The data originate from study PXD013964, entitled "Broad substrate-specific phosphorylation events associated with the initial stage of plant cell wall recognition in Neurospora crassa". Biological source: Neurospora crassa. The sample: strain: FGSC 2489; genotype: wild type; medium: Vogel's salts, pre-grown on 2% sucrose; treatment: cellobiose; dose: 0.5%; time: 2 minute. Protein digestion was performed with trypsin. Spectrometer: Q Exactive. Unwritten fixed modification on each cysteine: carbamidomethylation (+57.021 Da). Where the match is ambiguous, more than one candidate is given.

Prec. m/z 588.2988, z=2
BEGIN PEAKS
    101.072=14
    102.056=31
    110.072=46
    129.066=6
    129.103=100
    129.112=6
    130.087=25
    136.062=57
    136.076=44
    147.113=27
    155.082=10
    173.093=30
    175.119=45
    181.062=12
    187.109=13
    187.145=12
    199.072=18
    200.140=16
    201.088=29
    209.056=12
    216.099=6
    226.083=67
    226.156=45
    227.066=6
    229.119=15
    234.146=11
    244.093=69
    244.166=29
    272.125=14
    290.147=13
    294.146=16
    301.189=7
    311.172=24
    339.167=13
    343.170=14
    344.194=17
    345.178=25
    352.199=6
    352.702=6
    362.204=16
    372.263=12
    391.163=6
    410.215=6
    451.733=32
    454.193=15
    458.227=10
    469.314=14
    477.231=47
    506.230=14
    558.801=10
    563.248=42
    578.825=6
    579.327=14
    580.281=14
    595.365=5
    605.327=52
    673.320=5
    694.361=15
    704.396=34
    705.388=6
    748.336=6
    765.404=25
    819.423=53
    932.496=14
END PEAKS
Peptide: ENIDVKDQSK
Reliability: very high
Mass error: +0.1 ppm
Matched intensity: 46%
Bond coverage: 8 of 9
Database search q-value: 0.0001
Protein match: Enolase (emp-7, Q7RV85)
Position in protein: 80-89
Taxon: Neurospora crassa
Order taken from the database: E1-N2
Matched peaks: 147.11 [y1], 234.15 [y2], 362.20 [y3], 477.23 [y4], 605.33 [y5], 704.40 [y6], 352.70 [y6^2], 819.42 [y7], 410.22 [y7^2], 244.09 [b2], 129.10 [y1-H2O], 130.09 [y1-NH3], 344.19 [y3-H2O], 345.18 [y3-NH3], 226.08 [b2-H2O], 227.07 [b2-NH3], 339.17 [b3-H2O], 454.19 [b4-H2O], 102.06 [a1], 216.10 [a2], 458.23 [internal DVKD], 101.07 [imm(Q)]